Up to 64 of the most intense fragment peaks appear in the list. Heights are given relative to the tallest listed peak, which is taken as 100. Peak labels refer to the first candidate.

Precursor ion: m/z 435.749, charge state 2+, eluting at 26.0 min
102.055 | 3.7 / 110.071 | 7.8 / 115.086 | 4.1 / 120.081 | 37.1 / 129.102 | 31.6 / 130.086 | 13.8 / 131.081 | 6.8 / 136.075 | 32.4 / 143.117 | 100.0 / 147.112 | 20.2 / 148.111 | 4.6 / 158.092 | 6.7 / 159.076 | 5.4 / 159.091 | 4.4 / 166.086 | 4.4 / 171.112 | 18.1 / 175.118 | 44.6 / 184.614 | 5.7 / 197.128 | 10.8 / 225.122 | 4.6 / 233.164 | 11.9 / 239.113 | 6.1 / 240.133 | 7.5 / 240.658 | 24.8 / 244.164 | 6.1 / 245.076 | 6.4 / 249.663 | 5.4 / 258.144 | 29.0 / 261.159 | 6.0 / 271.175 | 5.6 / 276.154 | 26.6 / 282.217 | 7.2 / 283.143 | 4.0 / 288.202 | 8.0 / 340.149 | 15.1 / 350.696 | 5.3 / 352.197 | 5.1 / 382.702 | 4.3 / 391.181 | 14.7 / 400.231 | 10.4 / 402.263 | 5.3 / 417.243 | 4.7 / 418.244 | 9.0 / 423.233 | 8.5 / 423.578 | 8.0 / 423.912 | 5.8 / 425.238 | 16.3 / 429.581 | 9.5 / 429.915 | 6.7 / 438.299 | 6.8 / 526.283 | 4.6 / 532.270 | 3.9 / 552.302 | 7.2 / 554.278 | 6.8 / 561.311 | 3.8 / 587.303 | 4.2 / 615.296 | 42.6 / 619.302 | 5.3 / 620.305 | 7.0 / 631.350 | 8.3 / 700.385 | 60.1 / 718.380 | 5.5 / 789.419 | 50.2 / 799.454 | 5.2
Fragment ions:
m/z 102.055: immonium E
m/z 129.102: y1-H2O
m/z 130.086: y1-NH3
m/z 143.117: a2
m/z 147.112: y1
m/z 171.112: b2
m/z 258.144: y2-H2O
m/z 276.154: y2
m/z 350.696: y6++
m/z 391.181: y3
m/z 400.231: y7++
m/z 425.238: int LT(-h2o)ID
m/z 587.303: y5
m/z 700.385: y6
m/z 799.454: y7
Likeliest peptide: AVLT(-h2o)IDEK (0.85)
Modified residues: dehydration on T4 | Monoisotopic mass: 869.4858 Da | Intensity explained: 41% | Bonds covered: 6 of 7 | Neutral mass: 869.483 Da | Stretches of unproven order: T4-I5

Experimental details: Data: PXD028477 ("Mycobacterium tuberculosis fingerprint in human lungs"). Organisms in this study: Homo sapiens and Mycobacterium tuberculosis H37Rv. Sample details: material: exhaled breath condensate; extract: total protein, trypsin digest. Enzyme used for proteolysis: trypsin. Instrument of acquisition: Q Exactive HF-X.